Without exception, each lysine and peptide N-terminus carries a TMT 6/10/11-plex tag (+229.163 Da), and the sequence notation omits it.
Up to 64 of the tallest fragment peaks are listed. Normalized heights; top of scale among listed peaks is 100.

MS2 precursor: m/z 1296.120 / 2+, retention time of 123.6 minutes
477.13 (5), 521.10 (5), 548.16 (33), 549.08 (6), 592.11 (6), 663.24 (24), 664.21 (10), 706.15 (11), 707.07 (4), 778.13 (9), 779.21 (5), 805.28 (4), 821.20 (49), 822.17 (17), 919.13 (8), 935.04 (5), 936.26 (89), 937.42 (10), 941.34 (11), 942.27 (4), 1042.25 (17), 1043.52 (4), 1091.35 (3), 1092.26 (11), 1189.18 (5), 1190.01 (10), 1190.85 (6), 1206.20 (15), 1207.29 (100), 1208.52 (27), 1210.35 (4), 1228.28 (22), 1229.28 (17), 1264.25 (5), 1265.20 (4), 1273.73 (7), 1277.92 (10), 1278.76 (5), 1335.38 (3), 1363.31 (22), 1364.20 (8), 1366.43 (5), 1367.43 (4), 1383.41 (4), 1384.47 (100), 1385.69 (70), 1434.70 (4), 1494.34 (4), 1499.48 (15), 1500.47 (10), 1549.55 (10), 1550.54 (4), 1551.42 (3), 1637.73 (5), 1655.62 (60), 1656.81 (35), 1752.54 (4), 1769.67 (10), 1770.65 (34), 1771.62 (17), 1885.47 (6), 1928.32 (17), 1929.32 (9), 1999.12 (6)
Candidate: QYANDN[+0.9840]GVDGVWTYDDATK
Confidence in the match: probable, 90%
Next best: QYAN[+0.9840]DNGVDGVWTYDDATK, unlikely, 5%
The peaks do not settle the modification site.
Molecular formula: C108[13C]8H169N25[15N]2O40 | Monoisotopic mass: 2590.2229 Da | Intensity explained: 78% | Backbone bonds with an ion: 15 of 18 | From protein: Immunoglobulin G-binding protein G (spg, P06654) | Location: 328-346 | Measured neutral mass: 2590.225 Da | Order not fixed by the main ion series: Q1-Y2, G7-V8, T18-K19
Assigned peaks, taking the likeliest candidate: y2 477.13; y3 548.16; y4 663.24; y5 778.13; y6 941.34; y7 1042.25; y8 1228.28; y10 1384.47; y11 1499.48; y13 1655.62; y14 1770.65; b2 521.10; b3 592.11; b4 706.15; b5 821.20; b6 936.26; b8 1092.26; b9 1207.29; b10 1264.25; b11 1363.31; b12 1549.55; y8-H2O 1210.35; y10-H2O 1366.43; y13-H2O 1637.73; y14-H2O 1752.54; b6-NH3 919.13; b9-H2O 1189.18; a11 1335.38; y3 M+1 549.08; y4 M+1 664.21; b4 M+1 707.07; y5 M+1 779.21; b5 M+1 822.17; b6 M+1 937.42; y6 M+1 942.27; y8 M+1 1229.28; b10 M+1 1265.20; b11 M+1 1364.20; y11 M+1 1500.47; b12 M+1 1550.54; y13 M+1 1656.81; y14 M+1 1771.62

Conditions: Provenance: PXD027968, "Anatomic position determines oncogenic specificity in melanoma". The biological material was derived from Homo sapiens. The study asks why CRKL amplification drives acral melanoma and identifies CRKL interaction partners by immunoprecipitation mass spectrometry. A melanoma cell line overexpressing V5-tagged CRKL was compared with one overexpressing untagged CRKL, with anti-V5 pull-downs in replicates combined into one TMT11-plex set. Conditions of this sample: strain: WM3918; material: melanoma cells; genotype: CRKL overexpression; extract: anti-V5 immunoprecipitation; multiplexed groups: V5-tagged CRKL bait (6 replicates) and untagged CRKL control (5 replicates). Peptides were produced with trypsin as the protease. Run on Orbitrap Fusion Lumos, fragmented with CID. The fragment scans are low resolution (about ±0.5 m/z).